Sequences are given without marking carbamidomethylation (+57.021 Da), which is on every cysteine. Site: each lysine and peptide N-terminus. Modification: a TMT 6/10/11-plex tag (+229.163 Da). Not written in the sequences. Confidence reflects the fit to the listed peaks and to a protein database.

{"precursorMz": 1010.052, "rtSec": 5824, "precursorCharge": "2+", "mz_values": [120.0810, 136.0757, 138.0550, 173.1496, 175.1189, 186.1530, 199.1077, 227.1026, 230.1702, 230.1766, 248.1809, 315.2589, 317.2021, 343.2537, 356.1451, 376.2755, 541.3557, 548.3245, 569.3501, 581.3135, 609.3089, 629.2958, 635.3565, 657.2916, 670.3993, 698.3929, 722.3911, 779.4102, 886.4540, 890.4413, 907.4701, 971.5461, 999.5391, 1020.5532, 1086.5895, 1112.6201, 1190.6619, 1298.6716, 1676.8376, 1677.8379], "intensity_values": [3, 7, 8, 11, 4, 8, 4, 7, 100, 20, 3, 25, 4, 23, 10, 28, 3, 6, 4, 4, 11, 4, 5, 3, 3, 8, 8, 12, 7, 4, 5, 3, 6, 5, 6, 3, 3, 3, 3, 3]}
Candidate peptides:
  LPEEMGLLQGSSGDK (confidence 90%)
Modified residues: only the fixed ones
Calculated monoisotopic mass: 2018.0760 Da
Matched intensity: 75%
Cleavages seen: 12 of 14
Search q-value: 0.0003
Protein match: Cell surface glycoprotein MUC18 (MCAM, P43121)
Residues: 617-631
Protein's organism: Homo sapiens
Residues the ladder does not order: P2-E3, G13-D14
Peaks accounted for: {"int(PE-CO)": 199.11, "int(PE)": 227.10, "cleaved tag": 230.17, "a1": 315.26, "b1": 343.25, "int(PEE)": 356.15, "y1": 376.28, "a3": 541.36, "y3": 548.32, "b3": 569.35, "y4": 635.36, "int(PEEMGL)": 657.29, "a4": 670.40, "b4": 698.39, "y5": 722.39, "y6": 779.41, "b6": 886.45, "y7-NH3": 890.44, "y7": 907.47, "a7": 971.55, "b7": 999.54, "y8": 1020.55, "b8": 1112.62, "y10": 1190.66, "y14": 1676.84, "y14 13C": 1677.84}

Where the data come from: Organism: Homo sapiens. Experimental condition: run type: fraction series; material: cells; fraction: 4. Digested with trypsin. Which instrument and fragmentation? Q Exactive HF and HCD.